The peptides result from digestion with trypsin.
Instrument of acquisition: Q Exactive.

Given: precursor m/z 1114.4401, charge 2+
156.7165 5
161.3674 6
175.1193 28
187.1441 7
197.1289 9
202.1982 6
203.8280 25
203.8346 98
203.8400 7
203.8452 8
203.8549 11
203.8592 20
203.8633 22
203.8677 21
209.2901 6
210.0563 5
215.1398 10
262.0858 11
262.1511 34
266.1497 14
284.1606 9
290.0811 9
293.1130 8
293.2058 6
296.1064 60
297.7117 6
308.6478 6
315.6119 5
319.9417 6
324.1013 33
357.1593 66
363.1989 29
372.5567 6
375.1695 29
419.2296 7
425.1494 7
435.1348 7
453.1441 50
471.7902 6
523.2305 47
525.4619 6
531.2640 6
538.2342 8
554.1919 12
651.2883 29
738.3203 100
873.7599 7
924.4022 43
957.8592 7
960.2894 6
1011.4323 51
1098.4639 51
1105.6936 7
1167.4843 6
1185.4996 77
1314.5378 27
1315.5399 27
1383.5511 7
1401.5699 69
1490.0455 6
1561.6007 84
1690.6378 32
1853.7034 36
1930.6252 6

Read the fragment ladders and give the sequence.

The precursor m/z of 1114.4401 at charge 2+ translates to a neutral mass of 2226.866 Da.

The y series is read from the C-terminus and starts from water plus a proton (19.018):
y1 175.1193: +156.1015 = R
y2 262.1511: +87.0318 = S
y3 363.1989: +101.0478 = T
y4 523.2305: +160.0316 = C(+57.02)
y5 651.2883: +128.0578 = Q
y6 738.3203: +87.0320 = S
y7 924.4022: +186.0819 = W
y8 1011.4323: +87.0301 = S
y9 1098.4639: +87.0316 = S
y10 1185.4996: +87.0357 = S
y11 1314.5378: +129.0382 = E
y12 1401.5699: +87.0321 = S
y13 1561.6007: +160.0308 = C(+57.02)
y14 1690.6378: +129.0371 = E
y15 1853.7034: +163.0656 = Y
Going from the last y ion to the whole peptide (MH+): 374.17 = a gap that this step does not resolve

b ladder, read from the N-terminal end, beginning with a proton (1.007):
b2 215.1398: +214.1325 = a gap that may be L/I + T (this step gives no order)
b3 375.1695: +160.0297 = C(+57.02)
b4 538.2342: +163.0647 = Y

Partial sequence: (214.1325 Da)C(+57.02)YEC(+57.02)SESSSWSQC(+57.02)TSR.

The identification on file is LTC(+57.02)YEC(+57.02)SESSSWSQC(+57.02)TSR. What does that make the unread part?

214.1325 = LT (calculated 214.132)
Total: 2226.862 Da calculated, 2226.866 Da from the precursor.

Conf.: secure
Marked peaks: 175.1193 -> y1; 187.1441 -> a2; 197.1289 -> b2-18; 215.1398 -> b2; 262.0858 -> int(TC(+57.02)); 262.1511 -> y2; 290.0811 -> int(EC(+57.02)); 293.1130 -> int(YE); 296.1064 -> int(C(+57.02)Y-28); 324.1013 -> int(C(+57.02)Y); 357.1593 -> b3-18; 363.1989 -> y3; 375.1695 -> b3; 425.1494 -> int(TC(+57.02)Y); 435.1348 -> int(C(+57.02)YE-18); 453.1441 -> int(C(+57.02)YE); 523.2305 -> y4; 538.2342 -> b4; 554.1919 -> int(TC(+57.02)YE); 651.2883 -> y5; 738.3203 -> y6; 924.4022 -> y7; 1011.4323 -> y8; 1098.4639 -> y9; 1167.4843 -> y10-18; 1185.4996 -> y10; 1314.5378 -> y11; 1315.5399 -> y11 iso1; 1383.5511 -> y12-18; 1401.5699 -> y12; 1561.6007 -> y13; 1690.6378 -> y14; 1853.7034 -> y15